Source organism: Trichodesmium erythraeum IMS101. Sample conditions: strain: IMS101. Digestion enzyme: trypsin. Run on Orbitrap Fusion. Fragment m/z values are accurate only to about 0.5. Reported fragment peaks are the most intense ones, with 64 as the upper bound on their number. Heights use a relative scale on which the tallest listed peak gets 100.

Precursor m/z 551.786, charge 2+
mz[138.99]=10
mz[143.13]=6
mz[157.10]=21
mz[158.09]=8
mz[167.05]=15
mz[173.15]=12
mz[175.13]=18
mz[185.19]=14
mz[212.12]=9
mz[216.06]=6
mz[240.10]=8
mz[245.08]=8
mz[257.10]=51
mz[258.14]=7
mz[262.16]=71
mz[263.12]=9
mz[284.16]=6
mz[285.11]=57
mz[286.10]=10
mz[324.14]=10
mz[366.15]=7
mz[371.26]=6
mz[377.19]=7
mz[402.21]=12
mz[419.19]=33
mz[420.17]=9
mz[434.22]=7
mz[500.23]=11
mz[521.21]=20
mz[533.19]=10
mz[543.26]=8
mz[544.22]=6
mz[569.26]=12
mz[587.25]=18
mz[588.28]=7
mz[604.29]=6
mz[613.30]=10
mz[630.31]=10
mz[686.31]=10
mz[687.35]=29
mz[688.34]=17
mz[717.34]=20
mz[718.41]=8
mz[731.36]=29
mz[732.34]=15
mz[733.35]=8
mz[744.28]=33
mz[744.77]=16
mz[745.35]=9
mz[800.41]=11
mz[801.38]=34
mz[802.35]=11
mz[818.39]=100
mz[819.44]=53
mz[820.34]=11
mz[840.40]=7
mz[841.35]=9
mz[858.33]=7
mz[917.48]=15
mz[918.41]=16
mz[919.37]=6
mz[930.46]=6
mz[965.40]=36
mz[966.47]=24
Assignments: 175.13 y1; 262.16 y2; 377.19 y3; 717.34 y6; 818.39 y7; 965.40 y8; 285.11 b2; 500.23 b4; 613.30 b5; 841.35 b7; 157.10 y1-H2O; 245.08 y2-NH3; 800.41 y7-H2O; 801.38 y7-NH3; 257.10 a2; 718.41 y6+i; 802.35 y7-NH3+i; 819.44 y7+i; 966.47 y8+i
Leading candidate: HFTNIIDSR (99%)
Modifications: none
Chemical formula: C48H75N15O15
Monoisotopic mass: 1101.5567 Da
Source protein: DUF4346 domain-containing protein (Tery_0034, Q11AC0)
Position in protein: 43-51
Taxon: Trichodesmium erythraeum
Measured neutral mass: 1101.557 Da